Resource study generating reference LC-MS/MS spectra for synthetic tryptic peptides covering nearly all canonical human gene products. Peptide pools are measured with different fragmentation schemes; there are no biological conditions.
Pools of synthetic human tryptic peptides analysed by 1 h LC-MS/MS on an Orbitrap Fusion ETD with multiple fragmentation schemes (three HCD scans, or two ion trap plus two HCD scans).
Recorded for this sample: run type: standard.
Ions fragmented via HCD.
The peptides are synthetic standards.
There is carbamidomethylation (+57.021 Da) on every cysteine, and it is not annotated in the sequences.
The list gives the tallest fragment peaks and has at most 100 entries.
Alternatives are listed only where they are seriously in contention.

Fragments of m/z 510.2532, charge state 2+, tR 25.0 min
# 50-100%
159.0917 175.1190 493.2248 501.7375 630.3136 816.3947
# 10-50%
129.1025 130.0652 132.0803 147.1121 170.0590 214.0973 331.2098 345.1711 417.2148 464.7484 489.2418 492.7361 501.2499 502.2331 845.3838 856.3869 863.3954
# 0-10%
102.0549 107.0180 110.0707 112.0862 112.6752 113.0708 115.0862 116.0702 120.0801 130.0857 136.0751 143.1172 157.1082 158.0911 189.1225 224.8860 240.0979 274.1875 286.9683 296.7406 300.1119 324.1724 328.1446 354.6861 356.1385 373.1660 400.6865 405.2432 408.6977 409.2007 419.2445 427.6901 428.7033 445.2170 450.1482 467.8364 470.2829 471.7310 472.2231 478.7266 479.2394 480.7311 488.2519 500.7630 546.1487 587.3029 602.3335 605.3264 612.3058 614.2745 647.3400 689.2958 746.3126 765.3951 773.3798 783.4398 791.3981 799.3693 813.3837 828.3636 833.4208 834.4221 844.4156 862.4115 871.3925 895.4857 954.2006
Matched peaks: y1 at 175.1190 | y2 at 274.1875 | y3 at 331.2098 | y5 at 647.3400 | y5(2+) at 324.1724 | y6 at 833.4208 | y6(2+) at 417.2148 | b2 at 373.1660 | b4 at 689.2958 | b5 at 746.3126 | b6 at 845.3838 | y1-H2O at 157.1082 | y1-NH3 at 158.0911 | y4-NH3 at 470.2829 | y5-NH3 at 630.3136 | y6-NH3 at 816.3947 | y6-NH3(2+) at 408.6977 | b6-NH3 at 828.3636 | a2 at 345.1711 | p-H2O(2+) at 501.2499 | p-NH3(2+) at 501.7375 | Imm-R-NH3 at 112.0862 | Imm-W at 159.0917 | y6 13C at 834.4221
Matches:
1) WWCRGVR, probability 0.95
Elemental formula: C46H66N16O9S
Precursor error: -0.1 ppm
Share of listed intensity explained: 52%
Bond coverage: 5 of 6
Observed mass: 1018.492 Da